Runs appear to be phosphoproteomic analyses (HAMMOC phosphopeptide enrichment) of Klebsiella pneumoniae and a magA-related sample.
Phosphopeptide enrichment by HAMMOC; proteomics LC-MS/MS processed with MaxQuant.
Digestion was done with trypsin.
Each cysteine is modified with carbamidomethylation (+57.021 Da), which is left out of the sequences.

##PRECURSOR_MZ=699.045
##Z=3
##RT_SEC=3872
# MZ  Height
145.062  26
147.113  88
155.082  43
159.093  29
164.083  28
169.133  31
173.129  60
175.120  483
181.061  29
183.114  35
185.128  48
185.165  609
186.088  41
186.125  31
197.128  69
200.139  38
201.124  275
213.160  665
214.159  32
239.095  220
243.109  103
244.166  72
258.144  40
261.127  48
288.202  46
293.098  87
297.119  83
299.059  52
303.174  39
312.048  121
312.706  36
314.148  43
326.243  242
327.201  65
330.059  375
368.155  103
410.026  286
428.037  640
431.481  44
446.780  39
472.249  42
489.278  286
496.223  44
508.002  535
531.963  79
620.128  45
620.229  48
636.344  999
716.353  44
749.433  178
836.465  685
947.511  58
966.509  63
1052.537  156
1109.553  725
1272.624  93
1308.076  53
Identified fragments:
y1 +R: 175.120
y2 +L: 288.202
y4 +NS: 489.278
y5 +F: 636.344
y6 +L: 749.433
y7 +S: 836.465
y9 +SE: 1052.537
y10 +G: 1109.553
y11 +Y: 1272.624
b2 +IV: 213.160
b3 +I: 326.243
y4-NH3: 472.249
y8-H2O: 947.511
a2: 185.165
int. GS: 145.062
int. SL-CO: 173.129
int. SL-H2O: 183.114
int. IA: 185.128
int. AN: 186.088
int. SL: 201.124
int. ANG: 243.109
int. ANGA: 314.148
Proposed peptide: IVIIANGAAYGSESLFNSLR
Reliability: 99%
Could also be: none
PTMs: none
Elemental formula: C94H151N25O29
Bonds covered: 11 of 19
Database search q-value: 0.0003
Observed mass: 2094.113 Da